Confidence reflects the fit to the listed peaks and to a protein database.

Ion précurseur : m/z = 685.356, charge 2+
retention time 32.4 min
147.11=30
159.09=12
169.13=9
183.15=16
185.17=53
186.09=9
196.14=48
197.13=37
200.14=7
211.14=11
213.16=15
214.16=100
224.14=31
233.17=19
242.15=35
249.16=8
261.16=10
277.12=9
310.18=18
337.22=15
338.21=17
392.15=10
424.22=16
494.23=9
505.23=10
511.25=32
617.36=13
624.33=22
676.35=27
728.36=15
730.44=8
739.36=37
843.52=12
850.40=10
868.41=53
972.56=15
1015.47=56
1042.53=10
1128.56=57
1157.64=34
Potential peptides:
1) QILFEDISNYK, 0.99
PTMs: none | Bonds covered: 9 of 10 | Precursor neutral mass: 1368.697 Da
Fragment ions:
147.11 y1
214.16 a2
224.14 b2-H2O
233.17 LF-CO internal
242.15 b2
261.16 LF internal
277.12 FE internal
310.18 y2
337.22 b3-H2O
338.21 b3-NH3
392.15 FED internal
424.22 y3
494.23 y4-NH3
511.25 y4
624.33 y5
676.35 parent-H2O^2+
728.36 b6-H2O
739.36 y6
850.40 y7-H2O
868.41 y7
1015.47 y8
1042.53 b9-H2O
1128.56 y9

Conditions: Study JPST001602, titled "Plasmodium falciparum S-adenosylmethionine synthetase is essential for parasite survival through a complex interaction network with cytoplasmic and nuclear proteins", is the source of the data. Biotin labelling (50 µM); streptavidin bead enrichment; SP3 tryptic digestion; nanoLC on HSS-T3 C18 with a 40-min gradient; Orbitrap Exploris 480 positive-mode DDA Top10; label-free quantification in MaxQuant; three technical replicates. Sample conditions: organism: Plasmodium falciparum; strain: NF54; extract: streptavidin pull-down of biotinylated proteins; method: nanoLC-MS/MS Orbitrap Exploris 480 DDA positive mode. Proteins were proteolysed with trypsin. Fragmentation: HCD.